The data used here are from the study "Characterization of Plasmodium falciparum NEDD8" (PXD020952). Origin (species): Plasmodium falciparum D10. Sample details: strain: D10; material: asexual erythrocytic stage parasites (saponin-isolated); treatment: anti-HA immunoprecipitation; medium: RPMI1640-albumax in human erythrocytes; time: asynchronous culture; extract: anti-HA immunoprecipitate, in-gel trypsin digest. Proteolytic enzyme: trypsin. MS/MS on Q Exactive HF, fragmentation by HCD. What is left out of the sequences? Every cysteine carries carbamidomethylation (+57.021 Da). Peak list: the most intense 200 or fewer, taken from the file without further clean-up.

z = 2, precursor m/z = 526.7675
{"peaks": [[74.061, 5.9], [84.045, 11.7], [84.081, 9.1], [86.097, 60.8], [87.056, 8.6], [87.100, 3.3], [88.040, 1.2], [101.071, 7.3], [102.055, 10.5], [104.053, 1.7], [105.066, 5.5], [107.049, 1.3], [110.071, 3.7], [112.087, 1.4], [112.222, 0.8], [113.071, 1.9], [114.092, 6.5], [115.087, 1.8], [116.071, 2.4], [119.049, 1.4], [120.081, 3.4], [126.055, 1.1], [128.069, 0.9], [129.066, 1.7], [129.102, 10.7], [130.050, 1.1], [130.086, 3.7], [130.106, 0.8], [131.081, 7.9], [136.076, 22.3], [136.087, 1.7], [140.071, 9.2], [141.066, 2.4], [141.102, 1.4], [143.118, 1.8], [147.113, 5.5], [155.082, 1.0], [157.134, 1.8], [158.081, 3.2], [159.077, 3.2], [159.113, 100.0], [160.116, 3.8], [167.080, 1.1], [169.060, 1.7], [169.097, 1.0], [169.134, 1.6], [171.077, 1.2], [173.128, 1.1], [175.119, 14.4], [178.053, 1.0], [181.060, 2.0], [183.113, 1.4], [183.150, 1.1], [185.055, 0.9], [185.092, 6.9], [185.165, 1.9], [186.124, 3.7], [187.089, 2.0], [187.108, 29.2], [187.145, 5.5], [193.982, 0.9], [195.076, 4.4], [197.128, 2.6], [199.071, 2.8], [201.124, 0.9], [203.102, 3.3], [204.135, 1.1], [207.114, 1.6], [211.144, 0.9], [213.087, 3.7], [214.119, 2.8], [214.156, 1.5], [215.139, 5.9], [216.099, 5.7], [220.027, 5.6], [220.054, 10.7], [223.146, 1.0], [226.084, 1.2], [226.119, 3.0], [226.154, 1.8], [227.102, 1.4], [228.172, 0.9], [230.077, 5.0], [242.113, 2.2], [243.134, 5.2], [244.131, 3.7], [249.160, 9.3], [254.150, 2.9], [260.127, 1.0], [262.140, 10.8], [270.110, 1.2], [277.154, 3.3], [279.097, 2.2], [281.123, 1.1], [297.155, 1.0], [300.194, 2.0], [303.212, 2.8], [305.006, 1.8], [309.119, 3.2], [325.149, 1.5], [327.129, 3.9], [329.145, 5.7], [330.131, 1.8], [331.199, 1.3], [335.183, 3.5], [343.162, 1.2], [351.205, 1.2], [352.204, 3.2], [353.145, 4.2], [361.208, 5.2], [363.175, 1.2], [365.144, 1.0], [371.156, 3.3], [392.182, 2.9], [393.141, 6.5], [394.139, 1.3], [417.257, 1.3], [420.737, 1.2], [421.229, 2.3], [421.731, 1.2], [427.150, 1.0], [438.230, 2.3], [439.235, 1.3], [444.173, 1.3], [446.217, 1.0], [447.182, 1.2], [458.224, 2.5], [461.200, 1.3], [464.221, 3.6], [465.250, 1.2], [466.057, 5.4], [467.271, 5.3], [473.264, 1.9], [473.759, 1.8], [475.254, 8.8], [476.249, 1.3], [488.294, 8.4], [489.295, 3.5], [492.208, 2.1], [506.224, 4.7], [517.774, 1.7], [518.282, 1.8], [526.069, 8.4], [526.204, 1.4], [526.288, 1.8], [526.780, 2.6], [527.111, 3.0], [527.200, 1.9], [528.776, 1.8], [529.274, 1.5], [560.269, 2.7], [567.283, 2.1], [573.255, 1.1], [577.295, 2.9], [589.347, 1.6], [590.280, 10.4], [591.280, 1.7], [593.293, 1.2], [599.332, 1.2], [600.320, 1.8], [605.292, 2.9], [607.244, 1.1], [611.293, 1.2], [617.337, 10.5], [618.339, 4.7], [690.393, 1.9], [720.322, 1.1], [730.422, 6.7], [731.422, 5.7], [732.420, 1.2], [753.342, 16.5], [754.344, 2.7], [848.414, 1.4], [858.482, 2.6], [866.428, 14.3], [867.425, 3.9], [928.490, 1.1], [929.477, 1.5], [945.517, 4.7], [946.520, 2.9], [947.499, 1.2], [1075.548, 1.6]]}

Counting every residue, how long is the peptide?
The peptide is 9 residues long.

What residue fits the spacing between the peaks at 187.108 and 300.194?
The two peaks differ by 113.086; this matches leucine or isoleucine (L/I), residue mass 113.084.

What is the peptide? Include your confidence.
SVLYDNVDK
Estimated confidence: confident

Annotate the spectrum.
159.113 a2, 86.097 Imm-L/I, 187.108 b2, 136.076 Imm-Y, 753.342 y6, 866.428 y7, 262.140 y2, 129.102 y1-H2O, 590.280 y5, 249.160 internal LY-CO, 84.081 Imm-K-NH3, 475.254 y4, 87.056 Imm-N, 393.141 internal YDN, 329.145 internal DNV, 147.113 y1, 361.208 y3, 230.077 internal DN, 506.224 internal LYDN, 867.425 y7 M+1, 160.116 a2 M+1, 186.124 internal NV-CO, 244.131 y2-H2O, 130.086 y1-NH3, 277.154 internal LY, 87.100 Imm-L/I M+1, 392.182 internal LYD, 214.119 internal NV, 560.269 b5-H2O, 754.344 y6 M+1, 458.224 y4-NH3, 279.097 internal YD, 492.208 internal YDNV, 300.194 b3, 591.280 y5 M+1, 848.414 y7-H2O, 444.173 internal DNVD, 88.040 Imm-D, 573.255 y5-NH3, 169.097 b2-H2O, 130.106 y1-H2O M+1